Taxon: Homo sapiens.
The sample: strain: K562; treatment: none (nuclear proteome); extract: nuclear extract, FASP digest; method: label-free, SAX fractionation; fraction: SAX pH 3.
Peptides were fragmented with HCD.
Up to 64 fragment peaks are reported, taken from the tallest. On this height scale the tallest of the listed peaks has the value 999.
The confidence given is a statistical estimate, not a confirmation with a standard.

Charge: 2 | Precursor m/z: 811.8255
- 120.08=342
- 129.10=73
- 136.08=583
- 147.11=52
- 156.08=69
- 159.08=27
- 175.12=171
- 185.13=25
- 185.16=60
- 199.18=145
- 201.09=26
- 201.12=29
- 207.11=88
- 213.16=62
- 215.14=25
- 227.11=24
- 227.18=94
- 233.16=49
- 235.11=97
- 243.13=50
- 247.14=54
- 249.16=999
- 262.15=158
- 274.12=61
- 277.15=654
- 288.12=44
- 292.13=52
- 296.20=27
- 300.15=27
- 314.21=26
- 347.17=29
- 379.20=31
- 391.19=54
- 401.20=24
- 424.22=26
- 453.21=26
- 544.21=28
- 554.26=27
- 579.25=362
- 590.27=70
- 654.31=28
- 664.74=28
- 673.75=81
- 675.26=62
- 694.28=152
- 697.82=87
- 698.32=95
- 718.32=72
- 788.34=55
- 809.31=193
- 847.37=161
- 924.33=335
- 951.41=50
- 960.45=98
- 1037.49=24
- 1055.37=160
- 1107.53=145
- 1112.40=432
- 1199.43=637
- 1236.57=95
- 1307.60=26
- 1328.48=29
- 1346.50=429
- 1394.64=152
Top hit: YLFSGMDDDGMESR, 99%
Modifications: none
Error: -1.5 ppm
Explained intensity: 72%
Precursor neutral mass: 1621.636 Da
Order not fixed by the main ion series: Y1-L2, G10-M11
Fragment matches: 120.08 F immonium; 136.08 Y immonium; 175.12 y1; 207.11 internal FS-CO; 235.11 internal FS; 249.16 a2; 262.15 y2; 274.12 internal FSG-H2O; 277.15 b2; 292.13 internal FSG; 391.19 y3; 424.22 b3; 579.25 y5; 664.74 y12-H2O++; 673.75 y12++; 694.28 y6; 809.31 y7; 924.33 y8; 1055.37 y9; 1112.40 y10; 1199.43 y11; 1328.48 y12-H2O; 1346.50 y12